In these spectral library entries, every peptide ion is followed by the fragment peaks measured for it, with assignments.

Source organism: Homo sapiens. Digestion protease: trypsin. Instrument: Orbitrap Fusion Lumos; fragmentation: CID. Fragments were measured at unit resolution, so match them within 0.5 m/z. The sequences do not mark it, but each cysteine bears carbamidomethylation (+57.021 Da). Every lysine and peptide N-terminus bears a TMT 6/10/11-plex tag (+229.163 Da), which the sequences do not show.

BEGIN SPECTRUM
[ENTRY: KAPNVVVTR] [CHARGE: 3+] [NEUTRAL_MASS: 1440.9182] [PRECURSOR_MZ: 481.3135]
Product m/z;intensity %;ion
175.20;12;y1
230.25;8;
259.16;5;y2-NH3
280.29;14;
294.26;17;b1^2
315.82;24;
329.79;25;b2^2
375.33;5;y3
376.34;6;
386.85;4;
421.44;5;
425.18;4;
435.40;37;b4^2
451.26;6;
457.02;6;
460.64;5;
466.75;27;
470.92;25;
472.34;8;
474.35;8;y4
475.53;32;precursor-H2O^3
484.93;13;b5^2
520.44;7;
534.44;67;b6^2
573.42;6;y5
583.97;57;b7^2
607.03;14;
612.53;11;
620.51;4;
625.57;7;b8-H2O^2
633.88;4;
634.52;30;b8^2
635.50;4;
642.77;100;
643.77;71;
644.49;43;
650.48;4;
658.55;7;b2
784.63;23;y7
855.61;7;y8
END SPECTRUM
Certainty: 99%

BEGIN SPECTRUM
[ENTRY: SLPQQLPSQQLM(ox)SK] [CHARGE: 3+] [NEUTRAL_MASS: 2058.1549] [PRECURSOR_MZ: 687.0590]
Product m/z;intensity %;ion
376.24;25;y1
392.20;22;
430.29;24;b2
448.82;32;b6^2
463.37;25;y2
573.69;19;
582.38;100;y8^2
593.36;12;y3-NH3
602.47;21;
610.36;38;y3
632.52;14;
637.65;10;
638.78;19;y9^2
641.33;10;
653.78;18;
654.83;80;
655.47;28;b4
659.95;15;b10-H2O^2
665.76;74;
667.10;74;
669.17;54;b10^2
670.64;13;
672.61;20;
675.06;11;
675.92;10;
678.16;82;
701.41;11;
703.54;10;
723.43;20;y4
725.47;46;b11^2
762.39;11;
771.39;15;
783.55;31;b5
815.59;12;y12^2
818.35;10;
842.60;10;b13^2
851.55;12;y5
896.63;96;b6
897.56;13;b6+i
1163.67;42;y8
END SPECTRUM
Certainty: 99%